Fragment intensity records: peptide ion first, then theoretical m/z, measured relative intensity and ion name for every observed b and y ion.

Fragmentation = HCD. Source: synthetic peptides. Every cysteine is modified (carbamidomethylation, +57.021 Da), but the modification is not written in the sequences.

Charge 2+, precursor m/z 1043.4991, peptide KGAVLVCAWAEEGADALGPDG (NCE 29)
- 191.07 <4> y(2)
- 288.12 <94> y(3)
- 345.14 <100> y(4)
- 356.23 <7> b(4)
- 458.22 <23> y(5)
- 469.31 <10> b(5)
- 529.26 <6> y(6)
- 568.38 <25> b(6)
- 593.31 <5> b(11)++
- 657.83 <6> b(12)++
- 686.34 <10> b(13)++
- 728.41 <8> b(7)
- 779.37 <17> b(15)++
- 799.45 <17> b(8)
- 814.89 <5> b(16)++
- 985.53 <20> b(9)
- 1056.57 <17> b(10)
- 1185.61 <9> b(11)
- 1314.65 <7> b(12)

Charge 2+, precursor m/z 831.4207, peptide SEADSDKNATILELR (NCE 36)
- 175.12 <43> y(1)
- 217.08 <75> b(2)
- 288.12 <16> b(3)
- 288.20 <60> y(2)
- 403.15 <6> b(4)
- 417.25 <15> y(3)
- 529.32 <11> y(9)++
- 530.33 <25> y(4)
- 605.20 <4> b(6)
- 643.41 <26> y(5)
- 687.86 <14> y(12)++
- 723.38 <11> y(13)++
- 744.46 <36> y(6)
- 815.50 <70> y(7)
- 847.34 <3> b(8)
- 929.54 <100> y(8)
- 1057.64 <43> y(9)
- 1172.66 <24> y(10)
- 1259.70 <25> y(11)
- 1374.72 <14> y(12)
- 1445.76 <7> y(13)

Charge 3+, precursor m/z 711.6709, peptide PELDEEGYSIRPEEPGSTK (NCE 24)
- 147.11 <8> y(1)
- 227.10 <98> b(2)
- 248.16 <5> y(2)
- 335.19 <1> y(3)
- 340.19 <22> b(3)
- 455.21 <19> b(4)
- 489.27 <22> y(5)
- 500.76 <3> y(9)++
- 557.30 <3> y(10)++
- 584.26 <9> b(5)
- 600.81 <7> y(11)++
- 618.31 <4> y(6)
- 645.30 <10> b(11)++
- 682.35 <5> y(12)++
- 693.83 <2> b(12)++
- 710.86 <31> y(13)++
- 713.30 <6> b(6)
- 775.38 <20> y(14)++
- 822.87 <10> b(14)++
- 839.90 <24> y(15)++
- 844.40 <5> y(8)
- 897.41 <44> y(16)++
- 899.91 <2> b(16)++
- 933.38 <1> b(8)
- 943.43 <2> b(17)++
- 953.96 <100> y(17)++
- 993.95 <1> b(18)++
- 1018.48 <28> y(18)++
- 1420.71 <1> y(13)

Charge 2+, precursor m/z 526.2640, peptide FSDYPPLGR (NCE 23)
- 175.12 <1> y(1)
- 232.14 <2> y(2)
- 235.11 <17> b(2)
- 270.17 <9> y(5)++
- 345.22 <1> y(3)
- 350.13 <30> b(3)
- 351.70 <2> y(6)++
- 409.21 <1> y(7)++
- 442.28 <11> y(4)
- 452.73 <1> y(8)++
- 513.20 <16> b(4)
- 539.33 <100> y(5)
- 610.25 <3> b(5)
- 702.39 <16> y(6)
- 707.30 <1> b(6)
- 817.42 <32> y(7)
- 820.39 <1> b(7)
- 904.45 <13> y(8)

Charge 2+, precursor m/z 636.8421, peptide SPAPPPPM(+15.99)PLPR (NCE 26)
- 185.09 <5> b(2)
- 256.13 <6> b(3)
- 272.17 <1> y(2)
- 353.18 <4> b(4)
- 363.70 <1> y(6)++
- 412.23 <8> y(7)++
- 450.23 <1> b(5)
- 460.75 <11> y(8)++
- 482.31 <1> y(4)
- 509.28 <100> y(9)++
- 544.80 <6> y(10)++
- 726.40 <1> y(6)
- 823.45 <6> y(7)
- 920.50 <18> y(8)
- 1017.55 <10> y(9)
- 1088.59 <3> y(10)

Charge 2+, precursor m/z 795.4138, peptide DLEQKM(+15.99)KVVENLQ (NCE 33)
- 147.08 <100> y(1)
- 229.12 <74> b(2)
- 260.16 <53> y(2)
- 358.16 <31> b(3)
- 374.20 <8> y(3)
- 381.18 <1> b(6)++
- 445.23 <3> b(7)++
- 486.22 <12> b(4)
- 494.76 <10> b(8)++
- 503.25 <4> y(4)
- 544.29 <5> b(9)++
- 552.81 <1> y(9)++
- 602.31 <2> y(5)
- 608.82 <13> b(10)++
- 614.31 <8> b(5)
- 616.84 <2> y(10)++
- 665.84 <12> b(11)++
- 681.36 <3> y(11)++
- 701.38 <1> y(6)
- 722.38 <7> b(12)++
- 737.90 <1> y(12)++
- 761.35 <8> b(6)
- 829.48 <4> y(7)
- 889.44 <6> b(7)
- 976.51 <3> y(8)
- 988.51 <10> b(8)
- 1087.58 <8> b(9)
- 1104.61 <3> y(9)
- 1216.62 <5> b(10)
- 1330.67 <2> b(11)